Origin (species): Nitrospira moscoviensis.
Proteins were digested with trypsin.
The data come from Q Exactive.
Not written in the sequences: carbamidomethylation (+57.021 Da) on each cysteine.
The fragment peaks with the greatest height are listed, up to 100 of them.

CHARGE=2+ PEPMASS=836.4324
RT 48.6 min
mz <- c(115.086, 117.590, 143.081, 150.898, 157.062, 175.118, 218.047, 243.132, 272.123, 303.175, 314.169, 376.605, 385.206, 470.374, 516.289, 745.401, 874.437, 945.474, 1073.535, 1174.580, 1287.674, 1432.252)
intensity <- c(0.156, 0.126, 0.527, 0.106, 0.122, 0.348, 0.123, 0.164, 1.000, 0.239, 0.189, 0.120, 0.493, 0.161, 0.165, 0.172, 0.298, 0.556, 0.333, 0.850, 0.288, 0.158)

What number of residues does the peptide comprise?
Residue count: 17.

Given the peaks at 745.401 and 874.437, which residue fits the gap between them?
It works out to 129.036, which fits glutamate (E) (residue mass 129.043).

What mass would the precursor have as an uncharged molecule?
Multiplying (m/z − 1.00728) by 2 gives a neutral mass of 1670.850 Da.

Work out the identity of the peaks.
115.086  a2
143.081  b2
175.118  y1
243.132  int(EL)
272.123  b3
303.175  y3
314.169  int(AEL)
385.206  b4
516.289  y6
745.401  y8
874.437  y9
945.474  y10
1073.535  y11
1174.580  y12
1287.674  y13

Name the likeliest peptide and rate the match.
AAELITQAETQGGVGAR (0.99)

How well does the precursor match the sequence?
The deviation from the calculated m/z of 836.4367 is -5.1 ppm.

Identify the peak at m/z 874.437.
The ion y9 gives the peak at m/z 874.437; it corresponds to the last 9 residues (ETQGGVGAR), charge 1+.

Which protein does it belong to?
6-phosphogluconate dehydrogenase (Decarboxylating) (gnd, A0A0K2GAZ1), residues 32 to 48.